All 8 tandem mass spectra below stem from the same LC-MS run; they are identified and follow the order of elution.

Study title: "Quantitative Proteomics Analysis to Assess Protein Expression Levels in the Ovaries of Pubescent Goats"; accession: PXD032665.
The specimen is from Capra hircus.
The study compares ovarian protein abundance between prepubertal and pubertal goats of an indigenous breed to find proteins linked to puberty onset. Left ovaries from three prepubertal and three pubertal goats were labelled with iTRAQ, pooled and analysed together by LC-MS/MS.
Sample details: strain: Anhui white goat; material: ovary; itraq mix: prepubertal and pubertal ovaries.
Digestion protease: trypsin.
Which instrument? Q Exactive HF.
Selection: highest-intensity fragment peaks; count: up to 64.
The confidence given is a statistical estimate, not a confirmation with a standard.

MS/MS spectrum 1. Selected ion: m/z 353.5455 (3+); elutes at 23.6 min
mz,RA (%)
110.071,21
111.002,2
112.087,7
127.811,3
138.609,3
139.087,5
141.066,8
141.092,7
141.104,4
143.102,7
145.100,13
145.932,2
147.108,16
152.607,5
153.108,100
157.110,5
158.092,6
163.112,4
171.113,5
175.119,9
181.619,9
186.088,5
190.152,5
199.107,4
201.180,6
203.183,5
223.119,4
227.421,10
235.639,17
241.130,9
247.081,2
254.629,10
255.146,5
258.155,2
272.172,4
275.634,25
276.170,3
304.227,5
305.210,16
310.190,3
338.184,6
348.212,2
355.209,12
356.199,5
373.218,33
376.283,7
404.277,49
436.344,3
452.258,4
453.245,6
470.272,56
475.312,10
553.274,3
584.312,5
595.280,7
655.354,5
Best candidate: (+304.21)-VANPTRP (confident)
Elemental formula: C39[13C]7H79N14[15N]O13 | Intensity explained: 40% | Protein match: Serpin family D member 1 (SERPIND1, A0A452ES52) | Stretches of unproven order: R6-P7
Ion assignments: immonium R-NH3 at 112.087, y4²⁺ at 235.639, y2-NH3 at 255.146, y2 at 272.172, tag ion at 305.210, y3-H2O at 355.209, y3-NH3 at 356.199, y3 at 373.218, a1 at 376.283, b1 at 404.277, y4-H2O at 452.258, y4-NH3 at 453.245, y4 at 470.272, b2 at 475.312, y5 at 584.312, y6 at 655.354

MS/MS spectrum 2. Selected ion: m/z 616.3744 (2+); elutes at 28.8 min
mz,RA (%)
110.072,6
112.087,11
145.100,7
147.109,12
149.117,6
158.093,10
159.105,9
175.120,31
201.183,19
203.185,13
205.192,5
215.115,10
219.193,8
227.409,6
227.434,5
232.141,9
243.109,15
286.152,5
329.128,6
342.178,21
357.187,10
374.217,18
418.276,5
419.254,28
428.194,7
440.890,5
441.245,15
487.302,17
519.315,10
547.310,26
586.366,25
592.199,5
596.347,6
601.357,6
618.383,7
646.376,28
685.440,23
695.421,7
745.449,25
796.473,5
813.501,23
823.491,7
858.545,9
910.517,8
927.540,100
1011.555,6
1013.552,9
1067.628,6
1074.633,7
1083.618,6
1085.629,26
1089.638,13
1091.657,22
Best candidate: (+304.21)-NQVVIAAGR (confident)
Elemental formula: C46[13C]7H94N17[15N]O15 | Intensity explained: 45% | Stretches of unproven order: none
Ion assignments: immonium R-NH3 at 112.087, y1-NH3 at 158.093, y1 at 175.120, y2-NH3 at 215.115, y2 at 232.141, y3-NH3 at 286.152, y4-NH3 at 357.187, y4 at 374.217, b1 at 419.254, y5 at 487.302, a2 at 519.315, b2 at 547.310, y6 at 586.366, a3 at 618.383, b3 at 646.376, y7 at 685.440, b4 at 745.449, y8-NH3 at 796.473, y8 at 813.501, b5 at 858.545

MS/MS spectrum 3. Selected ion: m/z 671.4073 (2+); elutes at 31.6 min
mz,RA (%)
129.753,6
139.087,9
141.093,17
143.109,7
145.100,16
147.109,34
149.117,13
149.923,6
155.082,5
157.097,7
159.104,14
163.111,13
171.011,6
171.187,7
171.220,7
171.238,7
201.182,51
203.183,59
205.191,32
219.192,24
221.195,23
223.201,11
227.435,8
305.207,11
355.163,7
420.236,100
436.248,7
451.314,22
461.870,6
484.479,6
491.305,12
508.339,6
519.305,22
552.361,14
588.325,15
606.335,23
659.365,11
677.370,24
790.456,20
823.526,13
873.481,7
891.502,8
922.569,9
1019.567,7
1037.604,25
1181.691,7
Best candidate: (+304.21)-DVSALTK(+304.21) (confident)
Elemental formula: C45[13C]14H104N14[15N]2O18 | Intensity explained: 36% | Protein match: RNA-binding protein PNO1 (PNO1, A0A452EDN6) | Stretches of unproven order: none
Ion assignments: b1 at 420.236, y1 at 451.314, a2 at 491.305, b2 at 519.305, y2 at 552.361, b3-H2O at 588.325, b3 at 606.335, b4-H2O at 659.365, b4 at 677.370, b5 at 790.456, b6 at 891.502

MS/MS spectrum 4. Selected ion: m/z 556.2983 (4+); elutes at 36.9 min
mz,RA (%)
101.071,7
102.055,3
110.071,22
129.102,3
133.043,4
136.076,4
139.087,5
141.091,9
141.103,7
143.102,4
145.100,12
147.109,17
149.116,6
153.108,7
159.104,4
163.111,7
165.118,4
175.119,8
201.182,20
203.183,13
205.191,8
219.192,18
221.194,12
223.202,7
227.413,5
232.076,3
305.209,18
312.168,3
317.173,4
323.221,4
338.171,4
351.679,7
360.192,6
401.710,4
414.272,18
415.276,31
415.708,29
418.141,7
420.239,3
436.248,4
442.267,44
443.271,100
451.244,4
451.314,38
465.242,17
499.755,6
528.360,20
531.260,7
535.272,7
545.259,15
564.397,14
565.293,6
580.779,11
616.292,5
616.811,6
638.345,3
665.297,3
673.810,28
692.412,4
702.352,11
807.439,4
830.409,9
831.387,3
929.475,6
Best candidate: (+304.21)-MEHQVC(+57.02)AADVNVLK(+304.21) (confident)
Elemental formula: C81[13C]14H160N26[15N]2O28S2 | Intensity explained: 36% | Protein match: Threonine synthase N-terminal domain-containing protein (A0A8C2RIM5) | Stretches of unproven order: V10-V12
Ion assignments: immonium Q at 101.071, immonium E at 102.055, immonium H at 110.071, immonium C(cam) at 133.043, tag ion at 305.209, b3²⁺ at 351.679, b4²⁺ at 415.708, b1 at 436.248, y1 at 451.314, b5²⁺ at 465.242, b6²⁺ at 545.259, y2 at 564.397, b2 at 565.293, b7²⁺ at 580.779, b8²⁺ at 616.292, y9-H2O²⁺ at 638.345, b9-NH3²⁺ at 665.297, b9²⁺ at 673.810, b3 at 702.352, b4 at 830.409, b5 at 929.475

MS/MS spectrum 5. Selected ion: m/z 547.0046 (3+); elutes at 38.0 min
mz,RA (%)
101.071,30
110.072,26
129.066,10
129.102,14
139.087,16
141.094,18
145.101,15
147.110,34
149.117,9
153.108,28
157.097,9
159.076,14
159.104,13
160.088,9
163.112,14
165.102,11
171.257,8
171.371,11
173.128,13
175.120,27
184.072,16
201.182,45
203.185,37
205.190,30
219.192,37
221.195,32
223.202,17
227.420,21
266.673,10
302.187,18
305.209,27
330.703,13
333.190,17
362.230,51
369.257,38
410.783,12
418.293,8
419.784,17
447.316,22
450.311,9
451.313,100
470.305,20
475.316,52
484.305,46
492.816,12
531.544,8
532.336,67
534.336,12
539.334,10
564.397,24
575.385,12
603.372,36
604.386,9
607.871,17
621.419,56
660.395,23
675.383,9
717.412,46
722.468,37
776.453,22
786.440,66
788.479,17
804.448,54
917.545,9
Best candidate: (+304.21)-GIGAGGSITGLK(+304.21) (confident)
Elemental formula: C58[13C]14H127N19[15N]2O21 | Intensity explained: 48% | Protein match: DNA damage-binding protein 2 (DDB2, A0A8C2S4B5) | Stretches of unproven order: none
Ion assignments: internal-GA-CO at 101.071, internal-GA at 129.066, internal-TG at 159.076, tag ion at 305.209, b1 at 362.230, a2 at 447.316, y1 at 451.313, b2 at 475.316, b3 at 532.336, y2 at 564.397, b4 at 603.372, y3-NH3 at 604.386, y3 at 621.419, b5 at 660.395, b6 at 717.412, y4 at 722.468, a7 at 776.453, b7-H2O at 786.440, b7 at 804.448

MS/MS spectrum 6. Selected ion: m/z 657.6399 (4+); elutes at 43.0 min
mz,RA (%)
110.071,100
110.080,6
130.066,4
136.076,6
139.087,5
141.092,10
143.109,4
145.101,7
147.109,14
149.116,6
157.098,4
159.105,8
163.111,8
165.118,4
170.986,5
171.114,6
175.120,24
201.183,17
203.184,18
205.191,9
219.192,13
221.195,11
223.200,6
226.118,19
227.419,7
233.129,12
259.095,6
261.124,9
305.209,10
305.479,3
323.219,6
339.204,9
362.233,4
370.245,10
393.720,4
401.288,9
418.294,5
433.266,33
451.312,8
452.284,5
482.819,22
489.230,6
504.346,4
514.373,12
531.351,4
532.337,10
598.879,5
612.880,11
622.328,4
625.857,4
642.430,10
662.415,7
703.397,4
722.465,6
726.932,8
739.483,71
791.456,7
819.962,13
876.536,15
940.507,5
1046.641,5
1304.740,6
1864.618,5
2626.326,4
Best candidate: (+304.21)-QVK(+304.21)PYVEEGLHPQIIIR (confident)
Elemental formula: C107[13C]14H199N31[15N]2O31 | Intensity explained: 65% | Protein match: T-complex protein 1 subunit eta (CCT7, A0A8C2XYB5) | Stretches of unproven order: none
Ion assignments: immonium H at 110.071, immonium Y at 136.076, internal-GL at 171.114, y1 at 175.120, internal-PQ at 226.118, internal-PY-CO at 233.129, internal-PY at 261.124, internal-PQI at 339.204, y6²⁺ at 370.245, y3 at 401.288, b1 at 433.266, internal-PQII at 452.284, b3²⁺ at 482.819, internal-PYVE at 489.230, a2 at 504.346, y4 at 514.373, b4²⁺ at 531.351, b2 at 532.337, b5²⁺ at 612.880, y5 at 642.430, b6²⁺ at 662.415, y6-NH3 at 722.465, b7²⁺ at 726.932, y6 at 739.483, b8²⁺ at 791.456, b9²⁺ at 819.962, y7 at 876.536, y9 at 1046.641, y11 at 1304.740

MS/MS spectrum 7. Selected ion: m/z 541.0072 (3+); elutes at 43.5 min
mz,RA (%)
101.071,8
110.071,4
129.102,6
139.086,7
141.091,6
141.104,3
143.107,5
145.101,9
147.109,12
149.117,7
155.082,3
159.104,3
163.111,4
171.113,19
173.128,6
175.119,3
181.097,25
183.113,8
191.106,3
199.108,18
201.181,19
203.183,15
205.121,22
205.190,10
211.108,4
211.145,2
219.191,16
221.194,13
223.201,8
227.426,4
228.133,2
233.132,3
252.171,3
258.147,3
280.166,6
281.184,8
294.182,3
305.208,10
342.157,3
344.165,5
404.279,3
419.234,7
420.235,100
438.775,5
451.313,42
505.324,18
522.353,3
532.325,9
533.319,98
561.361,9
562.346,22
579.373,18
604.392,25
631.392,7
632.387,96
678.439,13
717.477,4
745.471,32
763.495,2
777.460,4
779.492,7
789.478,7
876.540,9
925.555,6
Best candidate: (+304.21)-DLVLPTVQK(+304.21) (confident)
Elemental formula: C60[13C]14H129N17[15N]2O20 | Intensity explained: 68% | Stretches of unproven order: none
Ion assignments: immonium Q at 101.071, internal-PT-CO at 171.113, internal-PT-H2O at 181.097, internal-PT at 199.108, internal-VQ at 228.133, tag ion at 305.208, b1 at 420.235, y5²⁺ at 438.775, y1 at 451.313, a2 at 505.324, b2 at 533.319, y2-H2O at 561.361, y2-NH3 at 562.346, y2 at 579.373, a3 at 604.392, b3 at 632.387, y3 at 678.439, a4 at 717.477, b4 at 745.471, y4 at 779.492, y5 at 876.540, b6-H2O at 925.555

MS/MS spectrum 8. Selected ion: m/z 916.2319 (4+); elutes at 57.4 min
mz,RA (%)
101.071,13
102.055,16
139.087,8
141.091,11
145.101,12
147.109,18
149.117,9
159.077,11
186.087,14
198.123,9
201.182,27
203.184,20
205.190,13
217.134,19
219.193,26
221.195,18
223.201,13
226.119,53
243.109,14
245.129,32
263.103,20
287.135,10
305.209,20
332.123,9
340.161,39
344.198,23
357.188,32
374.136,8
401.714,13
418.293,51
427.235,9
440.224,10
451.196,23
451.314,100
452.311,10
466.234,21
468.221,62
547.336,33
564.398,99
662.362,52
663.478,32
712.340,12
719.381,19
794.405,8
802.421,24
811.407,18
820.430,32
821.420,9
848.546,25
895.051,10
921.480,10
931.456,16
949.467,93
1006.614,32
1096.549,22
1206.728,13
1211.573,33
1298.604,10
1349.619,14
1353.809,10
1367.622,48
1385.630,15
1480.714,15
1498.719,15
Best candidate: (+304.21)-LEDGTEFDSSLPQNQPFVFSLGTGQVIK(+304.21) (confident)
Elemental formula: C151[13C]14H257N39[15N]2O52 | Intensity explained: 74% | Stretches of unproven order: P12-V18, S20-L21, G22-T23, G24-Q25
Ion assignments: immonium Q at 101.071, immonium E at 102.055, internal-GT at 159.077, internal-GQ at 186.087, internal-PQ-CO at 198.123, internal-PF-CO at 217.134, internal-PQ at 226.119, internal-QN at 243.109, internal-PF at 245.129, internal-FD at 263.103, internal-TGQ at 287.135, tag ion at 305.209, internal-PQN at 340.161, b1 at 418.293, y1 at 451.314, internal-PQNQ at 468.221, b2 at 547.336, y2 at 564.398, b3 at 662.362, y3 at 663.478, internal-PQNQPF at 712.340, b4 at 719.381, b5-H2O at 802.421, b5 at 820.430, y5 at 848.546, a6 at 921.480, b6-H2O at 931.456, b6 at 949.467, y7 at 1006.614, b7 at 1096.549, y9 at 1206.728, b8 at 1211.573, b9 at 1298.604, y10 at 1353.809, b10-H2O at 1367.622, b10 at 1385.630, b11-H2O at 1480.714, b11 at 1498.719